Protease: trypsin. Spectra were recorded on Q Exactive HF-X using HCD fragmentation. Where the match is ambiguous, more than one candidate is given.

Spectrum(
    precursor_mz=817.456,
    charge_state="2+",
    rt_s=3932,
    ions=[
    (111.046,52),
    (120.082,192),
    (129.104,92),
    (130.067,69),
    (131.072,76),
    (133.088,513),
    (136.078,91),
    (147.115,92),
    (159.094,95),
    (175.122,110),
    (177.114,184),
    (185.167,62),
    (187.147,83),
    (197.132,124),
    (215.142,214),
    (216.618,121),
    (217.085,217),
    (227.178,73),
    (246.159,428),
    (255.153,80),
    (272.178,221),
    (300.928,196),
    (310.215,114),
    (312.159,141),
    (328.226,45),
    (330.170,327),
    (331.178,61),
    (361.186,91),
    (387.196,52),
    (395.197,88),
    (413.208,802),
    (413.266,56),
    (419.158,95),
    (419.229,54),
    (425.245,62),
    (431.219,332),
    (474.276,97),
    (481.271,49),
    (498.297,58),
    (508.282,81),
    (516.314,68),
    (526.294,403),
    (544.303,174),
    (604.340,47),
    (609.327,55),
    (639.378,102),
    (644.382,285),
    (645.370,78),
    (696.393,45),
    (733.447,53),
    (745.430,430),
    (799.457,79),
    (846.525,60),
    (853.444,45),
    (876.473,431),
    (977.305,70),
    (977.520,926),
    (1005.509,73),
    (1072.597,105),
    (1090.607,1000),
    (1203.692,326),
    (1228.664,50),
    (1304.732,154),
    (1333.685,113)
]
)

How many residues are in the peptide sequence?
Number of residues: 15.

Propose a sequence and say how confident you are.
TDLTILTMTGILDAR
Probability: 99%

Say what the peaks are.
y1 175.122
internal LT-CO 187.147
internal LT-H2O 197.132
internal LT 215.142
b2 217.085
internal IL 227.178
y2 246.159
internal LTI-H2O 310.215
b3-H2O 312.159
internal LTI 328.226
b3 330.170
y3 361.186
b4-H2O 413.208
b4 431.219
y4 474.276
b5-H2O 526.294
b5 544.303
b6-H2O 639.378
y6 644.382
y7 745.430
y8 876.473
y9 977.520
y10-H2O 1072.597
y10 1090.607
y11 1203.692
y12 1304.732

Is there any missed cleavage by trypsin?
Missed sites: 0.